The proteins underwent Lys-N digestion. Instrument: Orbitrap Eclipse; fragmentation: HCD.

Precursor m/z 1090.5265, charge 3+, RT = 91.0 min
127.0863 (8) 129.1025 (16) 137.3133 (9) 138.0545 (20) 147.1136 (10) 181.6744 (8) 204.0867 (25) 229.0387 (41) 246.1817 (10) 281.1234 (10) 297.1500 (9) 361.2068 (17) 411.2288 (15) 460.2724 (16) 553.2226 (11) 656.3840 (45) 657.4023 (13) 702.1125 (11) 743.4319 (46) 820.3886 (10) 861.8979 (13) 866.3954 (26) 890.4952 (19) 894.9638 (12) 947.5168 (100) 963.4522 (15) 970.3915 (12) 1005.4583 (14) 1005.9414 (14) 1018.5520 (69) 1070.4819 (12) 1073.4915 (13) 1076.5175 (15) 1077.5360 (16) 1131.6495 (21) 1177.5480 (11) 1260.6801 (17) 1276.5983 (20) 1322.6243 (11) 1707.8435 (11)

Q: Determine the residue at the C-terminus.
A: K, that is, lysine.

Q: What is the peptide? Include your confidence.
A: KNAPPGGDEPLAETESESEAELAGFSPVVDVK
Certainty: high
Other possibilities: nothing close

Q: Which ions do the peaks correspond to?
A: y1 at 147.1136; y2 at 246.1817; y3 at 361.2068; y4 at 460.2724; y7 at 743.4319; y8 at 890.4952; y9 at 947.5168; y10 at 1018.5520; y11 at 1131.6495; y12 at 1260.6801; b4 at 411.2288; b9 at 866.3954; b10 at 963.4522; b11 at 1076.5175; b13 at 1276.5983; b17++ at 861.8979; b20++ at 1005.4583; y1-H2O at 129.1025; b3-NH3 at 297.1500; internal-PPGGDE at 553.2226